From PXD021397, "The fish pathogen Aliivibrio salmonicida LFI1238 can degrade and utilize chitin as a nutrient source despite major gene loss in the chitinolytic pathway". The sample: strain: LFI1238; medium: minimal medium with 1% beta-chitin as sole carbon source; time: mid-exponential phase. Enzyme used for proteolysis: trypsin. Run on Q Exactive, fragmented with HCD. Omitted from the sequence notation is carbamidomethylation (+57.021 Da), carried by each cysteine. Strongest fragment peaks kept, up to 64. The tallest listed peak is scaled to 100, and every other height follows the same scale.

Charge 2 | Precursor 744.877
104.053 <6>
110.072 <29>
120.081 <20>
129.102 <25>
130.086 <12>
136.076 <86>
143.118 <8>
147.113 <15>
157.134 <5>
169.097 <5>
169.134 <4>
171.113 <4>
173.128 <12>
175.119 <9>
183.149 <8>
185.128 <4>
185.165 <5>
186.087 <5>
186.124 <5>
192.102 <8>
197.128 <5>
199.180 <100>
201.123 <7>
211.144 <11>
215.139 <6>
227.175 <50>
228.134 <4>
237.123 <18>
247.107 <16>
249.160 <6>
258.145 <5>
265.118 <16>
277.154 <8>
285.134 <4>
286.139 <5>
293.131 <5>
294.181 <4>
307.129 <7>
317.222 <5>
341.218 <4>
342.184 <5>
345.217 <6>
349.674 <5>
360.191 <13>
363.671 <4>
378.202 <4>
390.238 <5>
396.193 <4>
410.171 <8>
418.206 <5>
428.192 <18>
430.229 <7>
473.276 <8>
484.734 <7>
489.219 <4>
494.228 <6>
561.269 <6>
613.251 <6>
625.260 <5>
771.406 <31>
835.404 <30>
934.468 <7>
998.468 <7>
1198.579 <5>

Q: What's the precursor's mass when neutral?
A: 1487.739 Da [(m/z − 1.00728) × 2].

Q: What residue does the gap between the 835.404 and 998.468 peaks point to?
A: The peaks are 163.064 apart, matching tyrosine (Y) with residue mass 163.063.

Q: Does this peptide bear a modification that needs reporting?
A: Yes. To be listed: oxidation on M9.

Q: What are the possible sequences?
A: LIYTYPLMM[Oxidation]AEK
Match confidence: 0.95
Alternative assignments: none in contention

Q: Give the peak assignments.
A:
* 104.05 = immonium M
* 129.10 = y(1)-H2O
* 130.09 = y(1)-NH3
* 136.08 = immonium Y
* 147.11 = y(1)
* 183.15 = int(PL-CO)
* 199.18 = a(2)
* 211.14 = int(PL)
* 227.18 = b(2)
* 237.12 = int(YT-CO)
* 247.11 = int(YT-H2O)
* 249.16 = int(IY-CO)
* 258.15 = y(2)-H2O
* 265.12 = int(YT)
* 277.15 = int(IY)
* 342.18 = int(PLM)
* 360.19 = int(IYT-H2O)
* 378.20 = int(IYT)
* 390.24 = b(3)
* 418.21 = y(7)++
* 430.23 = y(4)-CH4SO
* 473.28 = b(4)-H2O
* 489.22 = int(PLMM[Oxidation])
* 494.23 = y(4)
* 561.27 = y(5)-CH4SO
* 771.41 = y(7)-CH4SO
* 835.40 = y(7)
* 934.47 = y(8)-CH4SO
* 998.47 = y(8)
* 1198.58 = y(10)-CH4SO